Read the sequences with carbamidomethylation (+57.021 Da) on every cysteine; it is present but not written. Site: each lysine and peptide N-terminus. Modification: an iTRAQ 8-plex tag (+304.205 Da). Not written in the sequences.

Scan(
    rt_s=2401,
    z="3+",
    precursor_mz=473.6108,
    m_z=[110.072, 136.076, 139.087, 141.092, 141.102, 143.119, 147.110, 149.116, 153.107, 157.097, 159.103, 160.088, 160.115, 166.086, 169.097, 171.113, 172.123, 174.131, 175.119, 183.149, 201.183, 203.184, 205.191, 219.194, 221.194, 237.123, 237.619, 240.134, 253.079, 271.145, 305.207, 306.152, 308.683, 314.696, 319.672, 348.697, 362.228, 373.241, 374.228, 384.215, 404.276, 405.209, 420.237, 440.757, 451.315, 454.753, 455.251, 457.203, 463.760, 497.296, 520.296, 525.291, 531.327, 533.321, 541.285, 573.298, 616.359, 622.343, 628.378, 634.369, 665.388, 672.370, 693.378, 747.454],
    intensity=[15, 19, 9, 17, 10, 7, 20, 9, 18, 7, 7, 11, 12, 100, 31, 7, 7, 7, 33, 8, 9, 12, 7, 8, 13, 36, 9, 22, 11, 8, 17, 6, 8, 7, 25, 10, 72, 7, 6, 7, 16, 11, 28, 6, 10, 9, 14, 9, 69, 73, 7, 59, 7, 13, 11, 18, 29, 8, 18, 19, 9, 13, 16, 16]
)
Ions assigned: y1 at 175.119, y4^2+ at 237.619, y5 at 573.298, y6 at 672.370, b1 at 420.237, b2 at 533.321, b3 at 634.369, b4 at 747.454, y4-NH3 at 457.203, b3-H2O at 616.359
Peptide call: DITLVVPSDR (99%)
Mods: only the fixed ones; Chemical formula: C55[13C]7H107N16[15N]O20; Error: +1.6 ppm; Bond coverage: 7 of 9; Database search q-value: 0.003; Order not fixed by the main ion series: P7-D9

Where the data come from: The sample analysed here came from Penaeus vannamei. Experimental condition: material: hepatopancreas; treatment: white spot syndrome virus infection; time: 12 h post infection. Protease: trypsin. Spectra were acquired on Q Exactive HF.